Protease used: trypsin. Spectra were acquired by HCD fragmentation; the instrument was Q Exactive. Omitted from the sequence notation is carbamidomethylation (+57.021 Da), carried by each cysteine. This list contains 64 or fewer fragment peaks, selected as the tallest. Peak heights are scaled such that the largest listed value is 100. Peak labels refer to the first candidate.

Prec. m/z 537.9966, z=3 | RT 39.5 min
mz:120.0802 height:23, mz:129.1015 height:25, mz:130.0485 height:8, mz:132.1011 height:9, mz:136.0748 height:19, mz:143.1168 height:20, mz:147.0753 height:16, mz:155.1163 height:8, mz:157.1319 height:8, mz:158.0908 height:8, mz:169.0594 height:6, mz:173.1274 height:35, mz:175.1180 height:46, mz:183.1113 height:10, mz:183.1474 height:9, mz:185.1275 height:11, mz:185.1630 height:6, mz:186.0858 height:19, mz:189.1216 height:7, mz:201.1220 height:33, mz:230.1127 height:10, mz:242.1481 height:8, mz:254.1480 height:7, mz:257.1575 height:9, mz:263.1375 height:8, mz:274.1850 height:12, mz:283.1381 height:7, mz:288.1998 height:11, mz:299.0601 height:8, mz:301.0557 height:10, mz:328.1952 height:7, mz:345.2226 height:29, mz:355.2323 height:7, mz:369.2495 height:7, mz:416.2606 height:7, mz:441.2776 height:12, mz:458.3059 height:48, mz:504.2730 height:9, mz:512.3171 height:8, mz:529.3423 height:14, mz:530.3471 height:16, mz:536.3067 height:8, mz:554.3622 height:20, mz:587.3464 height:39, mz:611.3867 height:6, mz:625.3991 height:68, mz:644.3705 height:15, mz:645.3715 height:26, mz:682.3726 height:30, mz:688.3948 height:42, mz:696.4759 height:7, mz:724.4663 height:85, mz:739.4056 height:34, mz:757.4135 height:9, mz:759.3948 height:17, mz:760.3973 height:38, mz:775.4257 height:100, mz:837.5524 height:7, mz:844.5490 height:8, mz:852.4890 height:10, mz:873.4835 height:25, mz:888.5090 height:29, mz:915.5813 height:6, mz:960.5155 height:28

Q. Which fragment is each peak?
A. y1+ +R = 175.1180; y2+ +V = 274.1850; y3+ +A = 345.2226; y4+ +L = 458.3059; y5+ +E = 587.3464; y6+ +T = 688.3948; y7+ +S = 775.4257; y8+ +L = 888.5090; b2+ +KQ = 257.1575; b4+ +IA = 441.2776; b5+ +L = 554.3622; b6+ +A = 625.3991; b7+ +V = 724.4663; b8+ +L = 837.5524; y1-NH3+ = 158.0908; y3-NH3+ = 328.1952; y7-H2O+ = 757.4135; b2-H2O++ = 120.0802; a7+ = 696.4759; int IA-CO = 157.1319; int LS-CO = 173.1274; int LS-H2O = 183.1113; int IA = 185.1275; int LS = 201.1220; int QI = 242.1481; int ALAV = 355.2323; int IALA = 369.2495

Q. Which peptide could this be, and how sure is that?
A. KQIALAVLSTELAVR
Assignment confidence: 0.99

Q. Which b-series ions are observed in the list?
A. b2, b4, b5, b6, b7 and b8.

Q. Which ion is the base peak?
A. m/z 775.4257 is due to y7+, that is, the last 7 residues (STELAVR), charge 1+.

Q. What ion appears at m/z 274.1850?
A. At m/z 274.1850: y2+, corresponding to the last 2 residues (VR), charge 1+.

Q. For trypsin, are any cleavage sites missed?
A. Cleavage did not occur after K1; the total is 1.